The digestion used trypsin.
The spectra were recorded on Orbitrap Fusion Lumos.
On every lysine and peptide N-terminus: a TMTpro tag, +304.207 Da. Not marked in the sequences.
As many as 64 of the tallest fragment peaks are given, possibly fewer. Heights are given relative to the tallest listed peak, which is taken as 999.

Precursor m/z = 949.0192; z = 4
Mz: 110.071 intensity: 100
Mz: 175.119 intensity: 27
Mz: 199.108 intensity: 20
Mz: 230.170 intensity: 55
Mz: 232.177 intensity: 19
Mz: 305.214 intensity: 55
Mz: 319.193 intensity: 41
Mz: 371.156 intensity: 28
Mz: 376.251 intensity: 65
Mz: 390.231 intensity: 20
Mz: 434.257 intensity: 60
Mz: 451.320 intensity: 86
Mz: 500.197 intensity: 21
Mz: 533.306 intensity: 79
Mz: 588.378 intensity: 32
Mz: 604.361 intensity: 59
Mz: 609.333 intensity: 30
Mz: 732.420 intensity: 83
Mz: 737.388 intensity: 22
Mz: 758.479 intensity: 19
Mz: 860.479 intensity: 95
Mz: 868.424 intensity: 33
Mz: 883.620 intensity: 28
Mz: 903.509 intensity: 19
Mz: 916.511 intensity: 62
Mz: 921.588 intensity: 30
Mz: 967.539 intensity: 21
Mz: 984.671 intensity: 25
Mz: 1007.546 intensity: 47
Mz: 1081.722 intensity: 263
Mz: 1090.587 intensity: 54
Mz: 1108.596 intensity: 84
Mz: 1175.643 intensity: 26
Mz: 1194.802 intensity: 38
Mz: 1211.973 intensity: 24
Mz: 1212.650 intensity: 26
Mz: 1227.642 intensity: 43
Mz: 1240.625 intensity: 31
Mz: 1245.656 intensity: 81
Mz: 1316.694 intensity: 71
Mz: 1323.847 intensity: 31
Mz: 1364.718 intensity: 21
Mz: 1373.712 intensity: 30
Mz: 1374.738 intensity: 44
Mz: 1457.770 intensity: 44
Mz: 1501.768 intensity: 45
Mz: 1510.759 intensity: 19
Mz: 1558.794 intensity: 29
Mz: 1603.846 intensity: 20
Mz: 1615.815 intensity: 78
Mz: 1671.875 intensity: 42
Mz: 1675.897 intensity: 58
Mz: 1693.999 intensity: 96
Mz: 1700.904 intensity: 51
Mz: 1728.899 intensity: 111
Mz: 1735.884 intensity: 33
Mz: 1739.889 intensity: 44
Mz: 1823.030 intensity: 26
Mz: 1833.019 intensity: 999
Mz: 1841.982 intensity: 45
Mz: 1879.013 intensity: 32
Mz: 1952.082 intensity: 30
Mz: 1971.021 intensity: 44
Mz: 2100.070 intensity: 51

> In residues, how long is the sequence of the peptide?
A total of 27 residues.

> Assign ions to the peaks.
451.320 is y1+ +K | 883.620 is y2+ +K | 984.671 is y3+ +T | 1081.722 is y4+ +P | 1194.802 is y5+ +L | 1323.847 is y6+ +E | 1693.999 is y10+ | 1823.030 is y11+ +E | 1952.082 is y12+ +E | 434.257 is b1+ +E | 604.361 is b3+ +VA | 732.420 is b4+ +Q | 860.479 is b5+ +Q | 1007.546 is b6+ +F | 1108.596 is b7+ +T | 1245.656 is b8+ +H | 1316.694 is b9+ +A | 1373.712 is b10+ +G | 1501.768 is b11+ +Q | 1558.794 is b12+ +G | 1615.815 is b13+ +G | 1728.899 is b14+ +L | 1841.982 is b15+ +I | 1971.021 is b16+ +E | 2100.070 is b17+ +E | 1671.875 is b26++ | 903.509 is y11-NH3++ | 967.539 is y12-H2O++ | 1090.587 is b7-H2O+ | 1227.642 is b8-H2O+ | 1700.904 is a14+ | 199.108 is internal-PT | 371.156 is internal-PTGD | 500.197 is internal-PTGDE | 110.071 is imm H | 305.214 is tag ion

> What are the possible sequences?
1. EVAQQFTHAGQGGLIEEPTGDELPTKK	near certain

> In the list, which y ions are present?
y1, y2, y3, y4, y5, y6, y10, y11 and y12.